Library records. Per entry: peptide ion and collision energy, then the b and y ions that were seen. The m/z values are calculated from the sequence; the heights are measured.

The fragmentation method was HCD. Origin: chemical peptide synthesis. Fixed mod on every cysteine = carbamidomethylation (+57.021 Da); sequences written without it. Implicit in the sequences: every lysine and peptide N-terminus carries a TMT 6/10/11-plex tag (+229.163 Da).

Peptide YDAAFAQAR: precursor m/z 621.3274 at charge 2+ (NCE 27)
175.119;65.0 "y1"
246.156;8.0 "y2"
374.215;4.0 "y3"
393.234;33.0 "b1"
445.252;6.0 "y4"
508.260;100.0 "b2"
579.298;13.0 "b3"
592.320;8.0 "y5"
650.335;29.0 "b4"
663.357;10.0 "y6"
734.394;52.0 "y7"
797.403;23.0 "b5"
849.421;16.0 "y8"
868.440;18.0 "b6"
996.499;14.0 "b7"
1067.536;12.0 "b8"

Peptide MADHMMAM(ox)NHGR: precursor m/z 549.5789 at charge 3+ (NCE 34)
175.119;9.0 "y1"
232.140;9.0 "y2"
342.670;100.0 "b4^2"
351.161;2.0 "y6^2"
361.211;3.0 "b1"
369.199;8.0 "y3"
408.191;24.0 "b5^2"
416.681;4.0 "y7^2"
432.248;4.0 "b2"
473.711;4.0 "b6^2"
482.202;7.0 "y8^2"
483.242;10.0 "y4"
509.230;6.0 "b7^2"
547.275;85.0 "b3"
550.731;5.0 "y9^2"
630.278;4.0 "y5"
684.334;40.0 "b4"
701.315;8.0 "y6"
815.374;4.0 "b5"
832.355;16.0 "y7"
946.415;2.0 "b6"
963.396;5.0 "y8"

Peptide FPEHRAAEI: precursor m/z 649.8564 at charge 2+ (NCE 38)
132.102;1.0 "y1"
370.700;12.0 "b4^2"
377.239;100.0 "b1"
448.751;25.0 "b5^2"
461.741;5.0 "y8^2"
474.291;3.0 "b2"
484.269;7.0 "b6^2"
519.788;6.0 "b7^2"
559.320;8.0 "y5"
584.309;31.0 "b8^2"
603.334;61.0 "b3"
696.379;75.0 "y6"
740.393;14.0 "b4"
825.421;5.0 "y7"
922.474;96.0 "y8"

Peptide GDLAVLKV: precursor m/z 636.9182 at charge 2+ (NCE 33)
287.192;16.0 "b1"
402.219;79.0 "b2"
475.344;30.0 "y2"
515.303;22.0 "b3"
578.379;100.0 "b7^2"
586.340;49.0 "b4"
588.428;38.0 "y3"
685.408;42.0 "b5"
687.497;23.0 "y4"
758.534;25.0 "y5"
798.492;25.0 "b6"
871.618;34.0 "y6"
986.645;7.0 "y7"

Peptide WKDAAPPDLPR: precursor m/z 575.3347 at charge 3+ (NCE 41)
175.119;43.0 "y1"
272.172;21.0 "y2"
299.171;2.0 "y5^2"
347.698;4.0 "y6^2"
385.256;100.0 "y3"
387.257;6.0 "b2^2"
416.250;9.0 "b1"
444.771;100.0 "b3^2"
480.289;36.0 "b4^2"
500.283;4.0 "y4"
515.808;51.0 "b5^2"
564.334;9.0 "b6^2"
597.336;13.0 "y5"
654.877;7.0 "y10^2"
670.374;47.0 "b8^2"
694.388;28.0 "y6"
726.916;2.0 "b9^2"
765.425;8.0 "y7"
775.443;6.0 "b10^2"
836.462;33.0 "y8"
888.534;13.0 "b3"
951.489;8.0 "y9"
959.571;10.0 "b4"
1030.609;15.0 "b5"
1339.741;2.0 "b8"

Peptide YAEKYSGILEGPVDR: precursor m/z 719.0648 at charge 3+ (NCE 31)
175.119;75.0 "y1"
543.289;75.0 "y5"
629.348;25.0 "b7^2"
685.890;50.0 "b8^2"
742.432;50.0 "b9^2"
806.953;100.0 "b10^2"
835.464;50.0 "b11^2"
881.980;25.0 "y14^2"
991.038;100.0 "b14^2"

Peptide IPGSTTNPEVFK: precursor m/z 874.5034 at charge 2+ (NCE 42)
343.254;100.0 "b1"
376.276;52.0 "y1"
440.307;2.0 "b2"
497.328;4.0 "b3"
523.344;42.0 "y2"
584.361;4.0 "b4"
622.413;17.0 "y3"
685.408;2.0 "b5"
751.455;4.0 "y4"
786.456;2.0 "b6"
848.508;35.0 "y5"
900.499;6.0 "b7"
962.551;4.0 "y6"
1063.599;2.0 "y7"
1126.594;2.0 "b9"
1405.752;3.0 "y11"

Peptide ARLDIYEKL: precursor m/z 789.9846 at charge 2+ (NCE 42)
301.207;18.0 "b1"
343.213;4.0 "b4^2"
457.308;32.0 "b2"
481.287;3.0 "b6^2"
489.360;33.0 "y2"
570.393;13.0 "b3"
618.402;14.0 "y3"
685.419;100.0 "b4"
724.437;7.0 "b8^2"
781.466;94.0 "y4"
798.503;7.0 "b5"
894.550;20.0 "y5"
961.567;6.0 "b6"
1009.577;7.0 "y6"
1090.609;21.0 "b7"
1122.661;7.0 "y7"

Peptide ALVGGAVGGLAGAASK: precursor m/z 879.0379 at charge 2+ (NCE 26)
301.207;36.0 "b1"
376.276;27.0 "y1"
414.291;66.0 "b2"
463.308;34.0 "y2"
513.360;100.0 "b3"
534.345;27.0 "y3"
570.381;25.0 "b4"
605.382;11.0 "y4"
622.862;1.0 "y13^2"
627.403;15.0 "b5"
662.403;41.0 "y5"
672.396;3.0 "y14^2"
698.440;44.0 "b6"
728.938;6.0 "y15^2"
733.441;33.0 "y6"
797.508;62.0 "b7"
846.525;9.0 "y7"
854.530;15.0 "b8"
903.546;14.0 "y8"
911.551;8.0 "b9"
960.568;54.0 "y9"
1024.635;15.0 "b10"
1059.636;19.0 "y10"
1095.672;14.0 "b11"
1130.673;6.0 "y11"
1152.694;4.0 "b12"
1187.695;10.0 "y12"
1223.731;7.0 "b13"
1244.716;40.0 "y13"
1294.768;8.0 "b14"
1343.784;18.0 "y14"
1381.800;5.0 "b15"
1456.869;9.0 "y15"

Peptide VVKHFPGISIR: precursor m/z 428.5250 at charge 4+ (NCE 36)
175.119;17.0 "y1"
288.203;3.0 "y2"
308.213;4.0 "b4^3"
321.700;23.0 "y6^2"
329.239;11.0 "b1"
357.236;1.0 "b5^3"
375.235;14.0 "y3"
393.286;100.0 "b3^2"
428.307;3.0 "b2"
428.598;2.0 "y9^3"
461.816;83.0 "b4^2"
488.319;10.0 "y4"
535.350;10.0 "b5^2"
545.341;49.0 "y5"
612.387;2.0 "b7^2"
642.393;55.0 "y6"
785.565;2.0 "b3"
789.462;2.0 "y7"

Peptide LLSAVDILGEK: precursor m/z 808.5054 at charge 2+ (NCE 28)
343.254;93.0 "b1"
376.276;65.0 "y1"
456.338;81.0 "b2"
505.318;13.0 "y2"
543.370;38.0 "b3"
562.340;77.0 "y3"
614.407;43.0 "b4"
675.424;46.0 "y4"
713.476;45.0 "b5"
788.508;92.0 "y5"
828.503;100.0 "b6"
903.535;42.0 "y6"
941.587;31.0 "b7"
1002.603;24.0 "y7"
1054.671;28.0 "b8"
1073.640;15.0 "y8"
1111.692;7.0 "b9"
1160.672;37.0 "y9"
1240.735;15.0 "b10"
1273.756;30.0 "y10"

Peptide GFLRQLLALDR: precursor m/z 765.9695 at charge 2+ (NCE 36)
175.119;100.0 "y1"
287.192;3.0 "b1"
290.146;5.0 "y2"
403.230;3.0 "y3"
416.256;2.0 "b5^2"
434.260;6.0 "b2"
472.798;2.0 "b6^2"
474.267;4.0 "y4"
529.340;5.0 "b7^2"
547.344;4.0 "b3"
549.343;1.0 "y9^2"
564.858;10.0 "b8^2"
587.351;3.0 "y5"
621.400;7.0 "b9^2"
622.877;1.0 "y10^2"
678.914;55.0 "b10^2"
700.435;4.0 "y6"
703.445;5.0 "b4"
828.494;7.0 "y7"
831.504;2.0 "b5"
944.588;2.0 "b6"
1057.672;4.0 "b7"
1128.709;5.0 "b8"
1241.793;4.0 "b9"
1356.820;68.0 "b10"

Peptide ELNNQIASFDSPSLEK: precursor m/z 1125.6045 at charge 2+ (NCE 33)
359.213;63.0 "b1"
376.276;88.0 "y1"
472.297;38.0 "b2"
505.318;38.0 "y2"
586.340;32.0 "b3"
618.402;16.0 "y3"
700.383;28.0 "b4"
705.434;6.0 "y4"
802.487;56.0 "y5"
828.441;66.0 "b5"
889.519;100.0 "y6"
941.525;50.0 "b6"
1004.546;19.0 "y7"
1012.562;34.0 "b7"
1099.594;16.0 "b8"
1151.615;15.0 "y8"
1238.647;24.0 "y9"
1246.663;5.0 "b9"
1309.684;31.0 "y10"
1361.690;31.0 "b10"
1422.768;11.0 "y11"
1448.722;8.0 "b11"
1550.826;2.0 "y12"
1664.869;2.0 "y13"